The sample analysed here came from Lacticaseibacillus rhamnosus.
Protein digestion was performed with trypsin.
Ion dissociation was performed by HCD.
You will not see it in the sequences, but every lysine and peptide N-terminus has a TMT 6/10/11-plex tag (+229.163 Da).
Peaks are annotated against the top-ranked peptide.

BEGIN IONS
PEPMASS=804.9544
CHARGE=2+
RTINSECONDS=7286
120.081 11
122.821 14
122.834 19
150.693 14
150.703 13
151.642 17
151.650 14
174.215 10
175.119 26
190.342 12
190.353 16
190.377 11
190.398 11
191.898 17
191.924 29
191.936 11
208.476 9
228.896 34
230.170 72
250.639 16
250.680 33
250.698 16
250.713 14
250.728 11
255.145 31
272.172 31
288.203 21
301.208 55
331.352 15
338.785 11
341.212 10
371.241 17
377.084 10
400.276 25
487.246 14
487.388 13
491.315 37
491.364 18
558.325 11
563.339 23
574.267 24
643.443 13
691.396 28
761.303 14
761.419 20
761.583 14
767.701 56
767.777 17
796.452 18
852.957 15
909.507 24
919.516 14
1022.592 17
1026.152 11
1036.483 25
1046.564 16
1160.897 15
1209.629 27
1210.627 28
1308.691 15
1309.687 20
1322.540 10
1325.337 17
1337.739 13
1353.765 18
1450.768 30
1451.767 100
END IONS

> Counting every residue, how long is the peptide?
12 residues.

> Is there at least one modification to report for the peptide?
No, there is none to report.

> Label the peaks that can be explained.
175.119	y1 +R
272.172	y2 +P
371.241	y3 +V
1046.564	y9
1209.629	y10 +Y
1308.691	y11 +V
301.208	b1 +A
400.276	b2 +V
563.339	b3 +Y
691.396	b4 +Q
909.507	b6 +FA
1022.592	b7 +I
1337.739	b10 +SEV
255.145	y2-NH3
120.081	F immonium
230.170	intact tag
1210.627	y10 M+1
1309.687	y11 M+1

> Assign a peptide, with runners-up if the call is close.
AVYQFAISEVPR
P(correct): 0.99
Other possibilities: none

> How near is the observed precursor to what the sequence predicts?
The theoretical m/z is 804.9510, which gives an error of +4.2 ppm.

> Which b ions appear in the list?
b1, b2, b3, b4, b6, b7 and b10.

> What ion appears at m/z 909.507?
Ion b6 is the peak at m/z 909.507: the first 6 residues (AVYQFA), charge 1+.